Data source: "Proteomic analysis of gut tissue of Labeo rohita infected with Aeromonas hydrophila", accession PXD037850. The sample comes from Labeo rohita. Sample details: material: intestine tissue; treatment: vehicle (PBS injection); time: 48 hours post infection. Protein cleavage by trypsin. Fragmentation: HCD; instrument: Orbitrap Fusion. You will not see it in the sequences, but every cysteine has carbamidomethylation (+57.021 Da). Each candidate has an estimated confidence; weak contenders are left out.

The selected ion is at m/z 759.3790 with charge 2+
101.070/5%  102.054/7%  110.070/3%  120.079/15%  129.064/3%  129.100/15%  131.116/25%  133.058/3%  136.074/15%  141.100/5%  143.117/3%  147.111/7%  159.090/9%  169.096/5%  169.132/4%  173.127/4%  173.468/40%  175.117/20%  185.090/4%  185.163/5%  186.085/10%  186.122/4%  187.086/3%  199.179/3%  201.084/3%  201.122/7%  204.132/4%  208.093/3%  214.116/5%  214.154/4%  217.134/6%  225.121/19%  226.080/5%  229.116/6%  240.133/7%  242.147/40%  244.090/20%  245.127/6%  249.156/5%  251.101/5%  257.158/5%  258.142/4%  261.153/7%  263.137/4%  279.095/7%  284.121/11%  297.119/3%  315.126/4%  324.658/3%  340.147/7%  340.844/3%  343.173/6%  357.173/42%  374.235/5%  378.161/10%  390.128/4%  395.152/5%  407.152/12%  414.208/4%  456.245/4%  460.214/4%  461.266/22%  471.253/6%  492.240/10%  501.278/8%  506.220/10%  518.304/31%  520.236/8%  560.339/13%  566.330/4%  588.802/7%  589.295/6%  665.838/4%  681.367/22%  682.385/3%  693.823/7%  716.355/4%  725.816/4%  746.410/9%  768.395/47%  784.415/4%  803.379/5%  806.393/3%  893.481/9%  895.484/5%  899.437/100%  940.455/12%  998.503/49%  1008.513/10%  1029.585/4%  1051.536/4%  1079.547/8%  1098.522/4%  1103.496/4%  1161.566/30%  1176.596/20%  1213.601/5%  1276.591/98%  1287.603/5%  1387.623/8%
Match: IQDYVMSYPFVR, probability 0.99
Mods: none
Elemental formula: C71H104N16O19S
Theoretical neutral mass: 1516.7384 Da
Explained intensity: 59%
From protein: Trifunctional enzyme subunit alpha, mitochondrial (ROHU_012048, A0A498LIF2)
Neutral mass: 1516.743 Da
Order not fixed by the main ion series: I1-Q2, P9-V11
Fragment assignments: imm Q (101.070), imm F (120.079), imm Y (136.074), y1 (175.117), a2 (214.154), b2-17 (225.121), b2 (242.147), QD internal (244.090), PF internal (245.127), SY internal (251.101), y2-17 (257.158), YV internal (263.137), DY internal (279.095), b3-17 (340.147), b3 (357.173), DYV internal (378.161), QDY internal (407.152), a4 (492.240), y4-17 (501.278), QDYV internal (506.220), y4 (518.304), b4 (520.236), y5 (681.367), y11-18^2+ (693.823), y6 (768.395), y7 (899.437), y8 (998.503), y9 (1161.566), y10 (1276.591), y11-17 (1387.623)
Probably mixed in: EKNVIAEGQEPADFWVSLGGK, 3+, precursor 758.72. Ions: y1 (147.111), y2 (204.132), b2 (258.142), y3 (261.153), y4 (374.235), y5 (461.266), b4 (471.253), y6 (560.339), y7 (746.410), b7 (784.415), y8 (893.481), y10 (1079.547), y11 (1176.596)